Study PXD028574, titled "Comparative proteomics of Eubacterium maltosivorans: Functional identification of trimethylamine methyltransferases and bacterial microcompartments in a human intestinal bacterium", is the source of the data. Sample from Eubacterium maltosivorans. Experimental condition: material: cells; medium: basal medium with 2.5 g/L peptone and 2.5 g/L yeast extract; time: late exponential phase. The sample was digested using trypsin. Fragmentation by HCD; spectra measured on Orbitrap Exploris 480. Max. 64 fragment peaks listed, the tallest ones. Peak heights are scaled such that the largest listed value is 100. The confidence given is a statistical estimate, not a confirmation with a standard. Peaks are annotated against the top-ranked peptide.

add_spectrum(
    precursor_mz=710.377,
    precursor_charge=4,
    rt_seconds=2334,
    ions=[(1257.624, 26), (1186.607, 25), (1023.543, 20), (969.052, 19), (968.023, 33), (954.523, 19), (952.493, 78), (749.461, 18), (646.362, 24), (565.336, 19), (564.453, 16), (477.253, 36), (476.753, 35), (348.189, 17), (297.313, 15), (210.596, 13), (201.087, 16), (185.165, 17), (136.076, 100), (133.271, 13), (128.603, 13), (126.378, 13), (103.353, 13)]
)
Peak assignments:
136.076: immonium Y
185.165: a2
201.087: int(EA)
348.189: int(IAY)
476.753: y8²⁺
477.253: y8²⁺ isotope
952.493: y8
968.023: y18²⁺
1023.543: y9
1186.607: y10
1257.624: y11
Likeliest peptide: VLQEAEAYPGPSLIIAYAPC[Propionamide]INHGIK [35%]